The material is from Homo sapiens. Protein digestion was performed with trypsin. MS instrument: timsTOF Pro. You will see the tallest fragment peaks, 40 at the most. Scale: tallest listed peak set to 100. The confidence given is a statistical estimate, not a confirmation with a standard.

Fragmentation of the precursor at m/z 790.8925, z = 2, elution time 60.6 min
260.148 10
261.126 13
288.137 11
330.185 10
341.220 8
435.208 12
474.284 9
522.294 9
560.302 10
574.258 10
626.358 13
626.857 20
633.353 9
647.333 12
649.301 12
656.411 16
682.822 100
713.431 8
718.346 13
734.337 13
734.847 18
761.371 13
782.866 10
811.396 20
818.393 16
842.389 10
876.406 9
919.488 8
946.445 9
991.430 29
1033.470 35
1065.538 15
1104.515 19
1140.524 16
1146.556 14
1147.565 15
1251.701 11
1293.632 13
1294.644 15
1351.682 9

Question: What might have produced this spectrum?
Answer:
- IC(+71.04)FLSQEENELGK (99%)

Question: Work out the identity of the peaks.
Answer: y9 = 1033.47, y7 = 818.39, y10 13C = 1147.57, y11 13C = 1294.64, y10 = 1146.56, y12^2 = 734.34, y11 = 1293.63, b3 = 435.21, b2 = 288.14, a2 = 260.15, y5 = 560.30, y8 = 946.45

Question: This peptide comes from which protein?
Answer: Islet cell autoantigen 1 (ICA1, Q05084), residues 84 to 96.

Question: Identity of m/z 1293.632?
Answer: The annotation at m/z 1293.632 is y11, which stands for the last 11 residues (FLSQEENELGK), charge 1+.